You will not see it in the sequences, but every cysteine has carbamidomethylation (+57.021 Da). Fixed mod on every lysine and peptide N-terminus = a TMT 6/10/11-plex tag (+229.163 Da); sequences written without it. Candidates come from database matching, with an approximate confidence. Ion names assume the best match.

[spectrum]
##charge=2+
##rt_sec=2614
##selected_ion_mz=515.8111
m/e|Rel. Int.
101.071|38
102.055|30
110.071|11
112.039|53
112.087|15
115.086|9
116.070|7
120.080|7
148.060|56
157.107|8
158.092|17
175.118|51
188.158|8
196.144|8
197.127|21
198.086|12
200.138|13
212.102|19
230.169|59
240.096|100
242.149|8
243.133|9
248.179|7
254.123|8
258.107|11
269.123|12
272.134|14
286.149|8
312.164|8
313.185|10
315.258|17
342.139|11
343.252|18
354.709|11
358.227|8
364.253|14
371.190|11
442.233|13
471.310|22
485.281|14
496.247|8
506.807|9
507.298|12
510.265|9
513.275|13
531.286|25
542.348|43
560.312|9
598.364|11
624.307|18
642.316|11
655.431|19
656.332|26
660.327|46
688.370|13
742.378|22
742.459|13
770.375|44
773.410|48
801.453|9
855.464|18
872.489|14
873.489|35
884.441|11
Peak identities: 175.12: y1 +R, 560.31: y5, 688.37: y6 +Q, 343.25: b1 +L, 471.31: b2 +Q, 542.35: b3 +A, 655.43: b4 +L, 742.46: b5 +S, 157.11: y1-H2O, 158.09: y1-NH3, 272.13: y2-NH3, 315.26: a1, 506.81: prec-H2O++, 507.30: prec-NH3++, 313.19: internal QAL, 101.07: imm Q, 112.09: imm R-NH3, 230.17: whole tag
Shortlist:
* LQALSNR (high, 99%)
Intensity explained: 31%
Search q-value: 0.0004
Protein match: ARF GTPase-activating protein GIT1 (Git1, Q68FF6)
Position in protein: 277-283
Observed mass: 1029.608 Da
Stretches of unproven order: none

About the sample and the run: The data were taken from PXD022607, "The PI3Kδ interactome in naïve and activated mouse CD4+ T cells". Taxonomy: Mus musculus. Sample details: material: CD4+ T cell blasts; extract: streptavidin affinity purification; mixed: p110δ-AviTag vs control pull-down, unstimulated vs TCR-stimulated. The sample was digested using trypsin. Acquisition: HCD on Q Exactive Plus.